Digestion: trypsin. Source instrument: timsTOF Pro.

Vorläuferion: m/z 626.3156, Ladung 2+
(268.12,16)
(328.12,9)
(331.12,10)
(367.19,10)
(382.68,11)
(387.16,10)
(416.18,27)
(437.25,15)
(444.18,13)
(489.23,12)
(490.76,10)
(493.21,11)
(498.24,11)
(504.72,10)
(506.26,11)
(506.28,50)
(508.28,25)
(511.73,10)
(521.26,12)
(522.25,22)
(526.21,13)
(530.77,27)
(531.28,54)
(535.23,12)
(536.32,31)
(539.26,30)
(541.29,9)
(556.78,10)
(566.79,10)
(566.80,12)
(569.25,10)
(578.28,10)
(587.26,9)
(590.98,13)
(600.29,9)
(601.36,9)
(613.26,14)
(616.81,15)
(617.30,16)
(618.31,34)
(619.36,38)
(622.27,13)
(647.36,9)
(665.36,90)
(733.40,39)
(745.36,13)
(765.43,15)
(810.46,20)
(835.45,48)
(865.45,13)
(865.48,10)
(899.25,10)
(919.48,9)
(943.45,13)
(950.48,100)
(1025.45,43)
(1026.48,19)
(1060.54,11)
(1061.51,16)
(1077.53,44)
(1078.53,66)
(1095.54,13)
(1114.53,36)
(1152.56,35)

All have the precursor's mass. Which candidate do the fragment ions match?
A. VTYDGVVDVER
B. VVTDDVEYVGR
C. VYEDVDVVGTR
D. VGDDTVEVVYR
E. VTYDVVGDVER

Option D.

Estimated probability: 99%
Fragment matches: b(4)+ (387.16), y(3)+ (437.25), y(8)++ (490.76), y(4)+ (536.32), y(9)-H2O++ (539.26), b(6)-H2O+ (569.25), b(6)+ (587.26), parent-H2O++ (617.30), y(5)-H2O+ (647.36), y(5)+ (665.36), y(7)+ (865.48), y(9)-H2O+ (1077.53), y(9)+ (1095.54), y(10)+ (1152.56)
Likely co-fragmented peptide: TAQDTNLSLMR/2 at m/z 625.31, with b(4)+ (416.18), y(4)+ (506.28), y(5)+ (619.36), y(6)+ (733.40)